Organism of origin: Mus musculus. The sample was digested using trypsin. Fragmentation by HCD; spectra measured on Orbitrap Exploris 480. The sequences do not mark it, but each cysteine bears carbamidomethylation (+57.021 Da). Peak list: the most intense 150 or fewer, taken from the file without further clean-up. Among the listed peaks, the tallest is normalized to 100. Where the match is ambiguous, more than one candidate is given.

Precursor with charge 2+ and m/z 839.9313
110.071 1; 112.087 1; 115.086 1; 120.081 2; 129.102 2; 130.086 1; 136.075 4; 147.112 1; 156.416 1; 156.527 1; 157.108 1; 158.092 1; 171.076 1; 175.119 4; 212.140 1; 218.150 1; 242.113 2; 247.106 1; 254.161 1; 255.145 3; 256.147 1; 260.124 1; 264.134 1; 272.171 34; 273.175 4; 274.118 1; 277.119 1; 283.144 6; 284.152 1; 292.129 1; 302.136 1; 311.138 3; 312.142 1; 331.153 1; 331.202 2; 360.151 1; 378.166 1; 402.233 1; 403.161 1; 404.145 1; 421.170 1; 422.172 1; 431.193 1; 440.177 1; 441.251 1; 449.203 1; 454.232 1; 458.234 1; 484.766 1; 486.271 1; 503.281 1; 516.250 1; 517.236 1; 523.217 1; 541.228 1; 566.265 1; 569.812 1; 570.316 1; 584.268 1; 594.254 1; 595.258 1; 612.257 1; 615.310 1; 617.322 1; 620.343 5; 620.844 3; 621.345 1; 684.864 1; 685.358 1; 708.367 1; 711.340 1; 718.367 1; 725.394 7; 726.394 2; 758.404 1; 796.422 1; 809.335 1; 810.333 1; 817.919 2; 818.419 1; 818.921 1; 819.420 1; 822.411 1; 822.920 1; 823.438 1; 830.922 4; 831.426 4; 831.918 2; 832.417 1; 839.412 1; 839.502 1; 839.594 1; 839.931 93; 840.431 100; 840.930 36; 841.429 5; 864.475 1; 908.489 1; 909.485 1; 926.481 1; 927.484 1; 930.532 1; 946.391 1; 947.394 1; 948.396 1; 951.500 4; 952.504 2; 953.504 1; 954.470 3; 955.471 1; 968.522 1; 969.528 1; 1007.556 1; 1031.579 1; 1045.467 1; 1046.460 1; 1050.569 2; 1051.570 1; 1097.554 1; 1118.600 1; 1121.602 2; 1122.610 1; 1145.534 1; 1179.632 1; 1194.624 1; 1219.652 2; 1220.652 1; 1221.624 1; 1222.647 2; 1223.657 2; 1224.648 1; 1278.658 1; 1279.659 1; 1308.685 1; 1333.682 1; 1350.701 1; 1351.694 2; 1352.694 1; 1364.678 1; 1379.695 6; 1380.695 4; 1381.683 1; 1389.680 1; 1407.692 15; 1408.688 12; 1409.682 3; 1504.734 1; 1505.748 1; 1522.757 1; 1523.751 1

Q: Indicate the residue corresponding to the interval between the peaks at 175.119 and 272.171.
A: The observed gap, 97.052, agrees with the residue mass of proline (P), 97.053.

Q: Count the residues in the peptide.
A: Residue count: 15.

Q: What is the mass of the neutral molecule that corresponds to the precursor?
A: 1677.848 Da, found by subtracting 1.00728 from the m/z and multiplying the difference by 2.

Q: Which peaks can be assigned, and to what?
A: Imm-R-NH3 at 112.087, Imm-F at 120.081, Imm-Y at 136.075, y1-H2O at 157.108, y1-NH3 at 158.092, y1 at 175.119, y2-H2O at 254.161, y2-NH3 at 255.145, y2-NH3 13C at 256.147, y2 at 272.171, y2 13C at 273.175, internal-FE at 277.119, a2 at 283.144, internal-ETA at 302.136, b2 at 311.138, b2 13C at 312.142, internal-FET at 378.166, b3 at 440.177, y8(2+) at 441.251, internal-FETA at 449.203, internal-PGLGE at 454.232, y4 at 458.234, y9(2+) at 484.766, b4-H2O at 523.217, b4 at 541.228, y11(2+) at 569.812, y11(2+) 13C at 570.316, a5 at 584.268, b5-H2O at 594.254, b5-H2O 13C at 595.258, b5 at 612.257, y12(2+) at 620.343, y12(2+) 13C at 620.844, y12(2+) 13C2 at 621.345, y13(2+) at 684.864, y7-NH3 at 708.367, b6 at 711.340, y7 at 725.394, y7 13C at 726.394, y14(2+) at 758.404, precursor-H2O(2+) at 830.922, precursor-NH3(2+) at 831.426, precursor(2+) at 839.931, precursor(2+) 13C at 840.431, precursor(2+) 13C2 at 840.930, precursor(2+) 13C3 at 841.429, y8-NH3 at 864.475, y9-NH3 at 951.500, y9-NH3 13C at 952.504, y9-NH3 13C2 at 953.504, b8 at 954.470, b8 13C at 955.471, y9 at 968.522, y9 13C at 969.528, y10-NH3 at 1050.569, y10-NH3 13C at 1051.570, y11-NH3 at 1121.602, y11-NH3 13C at 1122.610, b11 at 1221.624, y12-NH3 at 1222.647, y12-NH3 13C at 1223.657, b12 at 1278.658, b12 13C at 1279.659, y13-H2O at 1350.701, y13-NH3 at 1351.694, y13-NH3 13C at 1352.694, a13 at 1379.695, a13 13C at 1380.695, b13-H2O at 1389.680, b13 at 1407.692, b13 13C at 1408.688, b13 13C2 at 1409.682, b14 at 1504.734, b14 13C at 1505.748

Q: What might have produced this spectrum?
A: YFETAVSRPGLGEPR 99%
Looks chimeric with: STAAMTSTVLTNTAPSK/2 at m/z 840.93, with y1 at 147.112, b3 at 260.124, y4 at 402.233, y5 at 503.281, y6 at 617.322, y7 at 718.367, y10 at 1031.579, y11 at 1118.600, y12 at 1219.652